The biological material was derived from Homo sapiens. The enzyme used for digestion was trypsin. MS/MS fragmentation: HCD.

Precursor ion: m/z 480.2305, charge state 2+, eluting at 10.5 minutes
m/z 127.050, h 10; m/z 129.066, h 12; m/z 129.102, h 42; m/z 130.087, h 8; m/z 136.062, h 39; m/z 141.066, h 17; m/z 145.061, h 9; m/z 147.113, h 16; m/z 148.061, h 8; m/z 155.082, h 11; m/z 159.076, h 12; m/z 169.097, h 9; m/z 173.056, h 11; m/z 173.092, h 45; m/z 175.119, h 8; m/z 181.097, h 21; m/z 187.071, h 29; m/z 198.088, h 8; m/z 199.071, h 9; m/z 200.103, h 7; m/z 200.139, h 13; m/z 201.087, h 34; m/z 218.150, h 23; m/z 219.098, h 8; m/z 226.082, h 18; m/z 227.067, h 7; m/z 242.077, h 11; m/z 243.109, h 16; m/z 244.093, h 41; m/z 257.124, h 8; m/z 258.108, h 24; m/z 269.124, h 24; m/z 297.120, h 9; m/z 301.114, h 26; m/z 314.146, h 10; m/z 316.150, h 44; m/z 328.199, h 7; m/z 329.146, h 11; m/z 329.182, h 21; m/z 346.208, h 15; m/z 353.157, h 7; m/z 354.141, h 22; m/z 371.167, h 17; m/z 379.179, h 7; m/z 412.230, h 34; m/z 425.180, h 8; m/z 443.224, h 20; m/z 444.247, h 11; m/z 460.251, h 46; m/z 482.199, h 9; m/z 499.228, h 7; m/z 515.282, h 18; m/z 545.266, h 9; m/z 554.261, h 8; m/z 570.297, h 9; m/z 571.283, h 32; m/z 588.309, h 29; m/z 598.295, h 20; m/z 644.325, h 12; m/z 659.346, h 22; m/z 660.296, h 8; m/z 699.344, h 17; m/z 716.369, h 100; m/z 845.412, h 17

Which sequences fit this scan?
(carb)-AEGAQNQAK
Confidence in the match: 0.99
Not ruled out: n/a

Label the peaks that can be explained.
int GA 129.066
y1-H2O 129.102
y1-NH3 130.087
y1 147.113
int EG-CO 159.076
int EG 187.071
int AQ 200.103
y2-H2O 200.139
y2 218.150
b2-H2O 226.082
int QN 243.109
b2 244.093
int GAQ 257.124
int EGA 258.108
b3 301.114
int AQN 314.146
y3-H2O 328.199
y3-NH3 329.182
y3 346.208
b4-H2O 354.141
int QNQ 371.167
y4-NH3 443.224
y4 460.251
b5-H2O 482.199
y5-NH3 571.283
y5 588.309
y6 659.346
y7-NH3 699.344
y7 716.369
y8 845.412

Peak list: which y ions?
y1, y2, y3, y4, y5, y6, y7 and y8.

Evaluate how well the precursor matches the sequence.
The calculated value is m/z 480.2307, and the resulting error is -0.4 ppm.

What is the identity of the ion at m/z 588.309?
The ion y5 gives the peak at m/z 588.309; it corresponds to the last 5 residues (QNQAK), charge 1+.

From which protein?
Ribosome-binding protein 1 (RRBP1, Q9P2E9), residues 292 to 300.